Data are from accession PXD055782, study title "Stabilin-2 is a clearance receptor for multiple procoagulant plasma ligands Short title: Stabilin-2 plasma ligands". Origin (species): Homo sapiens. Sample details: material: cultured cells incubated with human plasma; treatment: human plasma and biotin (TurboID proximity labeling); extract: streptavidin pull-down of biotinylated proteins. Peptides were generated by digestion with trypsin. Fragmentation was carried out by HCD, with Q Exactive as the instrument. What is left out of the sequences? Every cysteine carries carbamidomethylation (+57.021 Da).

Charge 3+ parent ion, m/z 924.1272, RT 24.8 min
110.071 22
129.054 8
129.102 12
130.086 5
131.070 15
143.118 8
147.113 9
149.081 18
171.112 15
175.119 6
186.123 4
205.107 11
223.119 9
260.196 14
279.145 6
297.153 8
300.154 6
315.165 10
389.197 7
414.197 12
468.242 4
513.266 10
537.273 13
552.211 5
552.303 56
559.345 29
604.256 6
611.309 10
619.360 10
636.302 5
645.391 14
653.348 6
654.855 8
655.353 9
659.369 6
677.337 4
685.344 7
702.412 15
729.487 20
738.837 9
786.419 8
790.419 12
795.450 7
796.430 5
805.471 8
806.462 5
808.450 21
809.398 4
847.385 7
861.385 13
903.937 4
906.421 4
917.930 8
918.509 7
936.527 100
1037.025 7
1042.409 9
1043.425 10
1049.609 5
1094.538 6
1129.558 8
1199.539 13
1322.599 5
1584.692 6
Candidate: VAENVADKNEEPSSNHIPHGKEQIK (0.99)
Elemental formula: C117H188N36O42
Error: -3.0 ppm
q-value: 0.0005
Protein: Protein GOLM2 (GOLM2, Q6P4E1)
Location: 220-244
Species: Homo sapiens
Assigned peaks: 110.07: Imm-H; 129.10: y1-H2O+; 130.09: y1-NH3+; 143.12: a2+; 147.11: y1+; 171.11: b2+; 186.12: int GK; 260.20: y2+; 300.15: b3+; 315.17: int ADK; 414.20: b4+; 513.27: b5+; 645.39: y5+; 677.34: int PHGKEQ; 702.41: y6+; 786.42: y14++; 861.39: b16++; 917.93: b17++; 918.51: y8-H2O+; 936.53: y8+; 1049.61: y9+; 1129.56: y20++; 1199.54: b11+